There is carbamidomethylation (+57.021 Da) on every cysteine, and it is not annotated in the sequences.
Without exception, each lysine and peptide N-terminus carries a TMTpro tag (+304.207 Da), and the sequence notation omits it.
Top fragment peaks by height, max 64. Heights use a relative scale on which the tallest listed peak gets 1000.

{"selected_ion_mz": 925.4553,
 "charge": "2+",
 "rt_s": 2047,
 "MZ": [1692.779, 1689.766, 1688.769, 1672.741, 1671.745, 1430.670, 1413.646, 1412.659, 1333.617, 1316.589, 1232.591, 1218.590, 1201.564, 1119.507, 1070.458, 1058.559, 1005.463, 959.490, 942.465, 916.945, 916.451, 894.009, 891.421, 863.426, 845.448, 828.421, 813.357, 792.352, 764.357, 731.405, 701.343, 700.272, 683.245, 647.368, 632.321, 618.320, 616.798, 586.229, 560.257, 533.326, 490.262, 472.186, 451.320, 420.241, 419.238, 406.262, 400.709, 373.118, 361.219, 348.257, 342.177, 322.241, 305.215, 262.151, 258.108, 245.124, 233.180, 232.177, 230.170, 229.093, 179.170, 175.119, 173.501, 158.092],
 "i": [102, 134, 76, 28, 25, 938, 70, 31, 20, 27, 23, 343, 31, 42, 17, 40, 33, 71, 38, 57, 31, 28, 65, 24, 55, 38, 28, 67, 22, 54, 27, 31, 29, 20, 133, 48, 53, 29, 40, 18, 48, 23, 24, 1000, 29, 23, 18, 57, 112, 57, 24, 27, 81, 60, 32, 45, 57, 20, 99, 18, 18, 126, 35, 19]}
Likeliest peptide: DPDCVNNLQEVSR - high
Mods: only the fixed ones
Elemental formula: C69[13C]7H125N21[15N]2O28S
Calculated monoisotopic mass: 1848.8961 Da
Error: -0.0 ppm
Matched intensity: 80%
Backbone bonds with an ion: 12 of 12
Precursor neutral mass: 1848.896 Da
Order not fixed by the main ion series: none
Fragment annotation: 158.092 y1-NH3, 175.119 y1, 229.093 internal NN, 245.124 y2-NH3, 258.108 internal QE, 262.151 y2, 305.215 tag ion, 342.177 internal NNL, 361.219 y3, 373.118 internal PDC, 420.241 b1, 472.186 internal PDCV, 490.262 y4, 586.229 internal PDCVN, 618.320 y5, 632.321 b3, 700.272 internal PDCVNN, 731.405 y6, 764.357 a4, 792.352 b4, 828.421 y7-NH3, 845.448 y7, 863.426 a5, 891.421 b5, 916.451 prec-H2O 2+, 916.945 prec-NH3 2+, 942.465 y8-NH3, 959.490 y8, 1005.463 b6, 1058.559 y9, 1119.507 b7, 1201.564 y10-NH3, 1218.590 y10, 1232.591 b8, 1316.589 y11-NH3, 1333.617 y11, 1412.659 y12-H2O, 1413.646 y12-NH3, 1430.670 y12

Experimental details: Sampled organism(s): Rattus norvegicus. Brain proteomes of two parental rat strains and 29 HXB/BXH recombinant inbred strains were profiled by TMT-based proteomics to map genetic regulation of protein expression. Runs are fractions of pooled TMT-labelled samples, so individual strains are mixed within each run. Sample conditions: material: whole brain. The proteins had been digested by trypsin. Fragmentation: HCD; instrument: Orbitrap Fusion.